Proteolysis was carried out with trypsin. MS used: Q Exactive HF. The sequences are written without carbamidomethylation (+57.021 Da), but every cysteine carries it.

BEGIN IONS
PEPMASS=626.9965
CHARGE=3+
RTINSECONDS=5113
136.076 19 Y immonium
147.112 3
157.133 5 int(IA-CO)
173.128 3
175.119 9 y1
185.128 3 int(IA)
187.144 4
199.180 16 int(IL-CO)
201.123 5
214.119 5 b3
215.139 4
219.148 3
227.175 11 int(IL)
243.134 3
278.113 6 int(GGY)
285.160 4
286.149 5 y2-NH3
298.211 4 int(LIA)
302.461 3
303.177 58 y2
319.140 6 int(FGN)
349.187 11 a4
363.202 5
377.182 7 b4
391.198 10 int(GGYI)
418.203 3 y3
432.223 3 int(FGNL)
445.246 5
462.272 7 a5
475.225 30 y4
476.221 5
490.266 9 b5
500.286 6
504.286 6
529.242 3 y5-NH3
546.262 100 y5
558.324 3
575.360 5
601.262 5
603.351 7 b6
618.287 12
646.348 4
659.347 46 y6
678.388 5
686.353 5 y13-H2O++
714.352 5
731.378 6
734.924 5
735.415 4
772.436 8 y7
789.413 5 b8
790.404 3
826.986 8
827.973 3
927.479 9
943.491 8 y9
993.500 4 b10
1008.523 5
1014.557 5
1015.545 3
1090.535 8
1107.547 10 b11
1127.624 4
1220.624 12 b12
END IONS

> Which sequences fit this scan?
1) VGGYILGEFGNLIAGDQR - high, 99%

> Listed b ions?
b3, b4, b5, b6, b8, b10, b11 and b12.

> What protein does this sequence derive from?
AP-2 complex subunit alpha (A0A7M7Q9L9), residues 499 to 516.

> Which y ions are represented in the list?
y1, y2, y3, y4, y5, y6, y7 and y9.